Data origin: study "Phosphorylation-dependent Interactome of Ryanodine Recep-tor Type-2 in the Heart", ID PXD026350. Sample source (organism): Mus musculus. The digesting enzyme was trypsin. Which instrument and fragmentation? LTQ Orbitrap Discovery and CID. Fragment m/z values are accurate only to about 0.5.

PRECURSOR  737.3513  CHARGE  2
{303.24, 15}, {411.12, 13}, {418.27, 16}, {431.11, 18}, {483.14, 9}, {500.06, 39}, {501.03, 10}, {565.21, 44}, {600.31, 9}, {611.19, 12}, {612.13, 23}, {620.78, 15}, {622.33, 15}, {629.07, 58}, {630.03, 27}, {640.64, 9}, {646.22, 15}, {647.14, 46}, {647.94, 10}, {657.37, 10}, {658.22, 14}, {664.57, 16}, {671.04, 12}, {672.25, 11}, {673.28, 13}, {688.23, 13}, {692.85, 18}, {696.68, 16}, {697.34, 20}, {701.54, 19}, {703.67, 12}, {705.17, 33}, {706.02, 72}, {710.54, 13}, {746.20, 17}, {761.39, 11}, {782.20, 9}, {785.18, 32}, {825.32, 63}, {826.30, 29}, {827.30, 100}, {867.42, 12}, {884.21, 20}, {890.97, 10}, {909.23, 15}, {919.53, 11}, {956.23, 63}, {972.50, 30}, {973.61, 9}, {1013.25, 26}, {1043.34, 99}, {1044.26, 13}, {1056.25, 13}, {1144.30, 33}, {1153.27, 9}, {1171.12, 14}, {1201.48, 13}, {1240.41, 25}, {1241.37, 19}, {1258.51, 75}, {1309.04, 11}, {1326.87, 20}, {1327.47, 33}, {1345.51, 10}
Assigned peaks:
303.24 → y3
565.21 → y5
827.30 → y7
956.23 → y8
1043.34 → y9
1144.30 → y10
1258.51 → y11
1345.51 → y12
673.28 → y12^2
431.11 → b4
647.14 → b6
746.20 → b7
909.23 → b8
1056.25 → b9
1327.47 → b12
500.06 → b5-H2O
1153.27 → b10-H2O
1044.26 → y9 M+1
Shortlist:
  [Carbamidomethyl]-ASNTSEVYFDGVK, probability 0.85
PTMs: carbamidomethylation on the N-terminus | Formula: C64H96N16O24 | Calculated monoisotopic mass: 1472.6783 Da | Matched intensity: 43% | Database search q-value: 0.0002 | From protein: Very long-chain specific acyl-CoA dehydrogenase, mitochondrial (Acadvl, P50544) | Location: 305-317